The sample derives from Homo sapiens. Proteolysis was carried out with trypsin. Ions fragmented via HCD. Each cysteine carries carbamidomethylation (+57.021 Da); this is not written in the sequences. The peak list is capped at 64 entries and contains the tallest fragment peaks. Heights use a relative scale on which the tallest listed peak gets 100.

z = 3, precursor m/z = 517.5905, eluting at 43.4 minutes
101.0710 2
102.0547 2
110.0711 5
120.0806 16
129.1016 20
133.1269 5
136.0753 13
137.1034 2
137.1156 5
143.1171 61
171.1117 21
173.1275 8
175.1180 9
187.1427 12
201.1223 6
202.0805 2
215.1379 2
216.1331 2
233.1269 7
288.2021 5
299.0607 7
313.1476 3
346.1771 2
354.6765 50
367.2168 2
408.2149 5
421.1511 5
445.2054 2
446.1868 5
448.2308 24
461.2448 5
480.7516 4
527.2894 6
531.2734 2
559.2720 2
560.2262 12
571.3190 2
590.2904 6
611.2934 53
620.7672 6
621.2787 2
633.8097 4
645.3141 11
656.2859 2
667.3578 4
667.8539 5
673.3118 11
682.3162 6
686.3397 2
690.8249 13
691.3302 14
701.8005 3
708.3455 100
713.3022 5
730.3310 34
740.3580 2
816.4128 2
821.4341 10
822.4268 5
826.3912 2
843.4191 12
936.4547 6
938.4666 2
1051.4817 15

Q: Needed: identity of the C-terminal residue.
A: It is arginine (R).

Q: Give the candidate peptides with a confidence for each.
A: AVNSKDDLPYCLR
Posterior probability: 99%

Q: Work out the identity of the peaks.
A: 708.3455 is y5, 143.1171 is a2, 611.2934 is y4, 354.6765 is y5²⁺, 730.3310 is b7, 448.2308 is y3, 171.1117 is b2, 1051.4817 is y8, 691.3302 is y11²⁺+i, 690.8249 is y11²⁺, 136.0753 is Imm-Y, 843.4191 is b8, 821.4341 is y6, 175.1180 is y1, 936.4547 is y7, 682.3162 is y11-NH3²⁺, 590.2904 is y9²⁺, 421.1511 is internal PYC, 288.2021 is y2, 713.3022 is b7-NH3, 446.1868 is internal SKDD, 633.8097 is y10²⁺, 216.1331 is internal SK, 740.3580 is y12²⁺, 202.0805 is internal NS, 826.3912 is b8-NH3

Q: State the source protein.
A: PAN2-PAN3 deadenylation complex subunit PAN3 (PAN3, Q58A45), residues 509 to 521.

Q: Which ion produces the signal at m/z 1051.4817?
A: Peak m/z 1051.4817 -> y8: the last 8 residues (DDLPYCLR), charge 1+.

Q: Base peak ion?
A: Peak m/z 708.3455 -> y5: the last 5 residues (PYCLR), charge 1+.